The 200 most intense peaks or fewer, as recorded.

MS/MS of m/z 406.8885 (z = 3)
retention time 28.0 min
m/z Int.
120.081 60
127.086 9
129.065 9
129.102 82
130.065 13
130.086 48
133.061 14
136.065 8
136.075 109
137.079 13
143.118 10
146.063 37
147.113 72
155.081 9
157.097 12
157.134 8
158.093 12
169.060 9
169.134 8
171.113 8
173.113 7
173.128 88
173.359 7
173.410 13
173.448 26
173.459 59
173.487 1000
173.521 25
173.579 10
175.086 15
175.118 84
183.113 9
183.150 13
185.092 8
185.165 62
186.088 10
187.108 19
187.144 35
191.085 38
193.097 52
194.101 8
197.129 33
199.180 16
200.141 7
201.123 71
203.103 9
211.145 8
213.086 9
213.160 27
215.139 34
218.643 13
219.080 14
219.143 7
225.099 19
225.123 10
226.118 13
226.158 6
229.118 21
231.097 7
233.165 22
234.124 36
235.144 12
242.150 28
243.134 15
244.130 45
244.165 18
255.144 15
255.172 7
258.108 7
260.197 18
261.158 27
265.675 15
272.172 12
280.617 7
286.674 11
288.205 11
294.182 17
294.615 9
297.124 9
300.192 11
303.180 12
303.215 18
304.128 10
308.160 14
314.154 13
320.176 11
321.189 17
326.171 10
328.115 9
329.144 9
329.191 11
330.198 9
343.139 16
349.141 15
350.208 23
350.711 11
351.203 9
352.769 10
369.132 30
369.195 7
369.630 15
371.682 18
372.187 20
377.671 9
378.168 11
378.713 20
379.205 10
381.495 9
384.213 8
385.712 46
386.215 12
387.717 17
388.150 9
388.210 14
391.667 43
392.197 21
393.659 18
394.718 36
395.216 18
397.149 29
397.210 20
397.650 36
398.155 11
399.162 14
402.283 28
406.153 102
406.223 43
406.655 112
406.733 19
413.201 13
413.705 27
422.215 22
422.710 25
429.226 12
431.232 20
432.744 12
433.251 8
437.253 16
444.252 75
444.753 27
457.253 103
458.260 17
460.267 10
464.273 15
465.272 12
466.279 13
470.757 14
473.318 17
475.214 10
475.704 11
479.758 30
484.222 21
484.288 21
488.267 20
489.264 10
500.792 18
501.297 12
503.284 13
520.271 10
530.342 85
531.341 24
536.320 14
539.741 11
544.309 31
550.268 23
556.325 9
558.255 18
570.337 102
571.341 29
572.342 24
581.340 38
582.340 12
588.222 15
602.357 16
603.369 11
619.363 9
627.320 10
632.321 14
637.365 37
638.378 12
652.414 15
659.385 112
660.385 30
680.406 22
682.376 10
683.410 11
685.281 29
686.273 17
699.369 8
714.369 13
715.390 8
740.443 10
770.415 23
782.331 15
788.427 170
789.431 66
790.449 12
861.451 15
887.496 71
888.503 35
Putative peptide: MSLVEEGAVKR (very high)
Modifications: none
Calculated monoisotopic mass: 1217.6438 Da
Error: -0.1 ppm
Bonds covered: 10 of 10
Precursor neutral mass: 1217.644 Da
Stretches of unproven order: none
Peak labels: y7 788.43; y6 659.39; y5 530.34; y1 175.12; y8^2 444.25; y8 887.50; y7+i 789.43; y7-H2O^2 385.71; a2 191.09; y7^2 394.72; y8+i 888.50; y10^2 544.31; y6+i 660.39; y3 402.28; y8^2+i 444.75; y5+i 531.34; y7-H2O 770.42; b4 431.23; y2 303.22; y7^2+i 395.22; y9^2 500.79; y4 473.32; y6-H2O^2 321.19; y5^2 265.68; b2 219.08; b3-H2O 314.15; y9^2+i 501.30; y7-H2O^2+i 386.22; y1-NH3 158.09; SLV internal 300.19; y6^2 330.20; EGA internal 258.11

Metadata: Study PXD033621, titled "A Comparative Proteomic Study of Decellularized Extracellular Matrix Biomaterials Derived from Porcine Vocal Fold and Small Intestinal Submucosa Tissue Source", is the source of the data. The sample analysed here came from Sus scrofa. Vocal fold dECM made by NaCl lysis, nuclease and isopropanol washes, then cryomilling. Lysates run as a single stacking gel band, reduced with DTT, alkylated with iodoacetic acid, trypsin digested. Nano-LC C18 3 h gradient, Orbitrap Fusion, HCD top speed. Sample conditions: material: vocal fold; treatment: native (not decellularized). Protein cleavage by trypsin. Instrument | Orbitrap Fusion.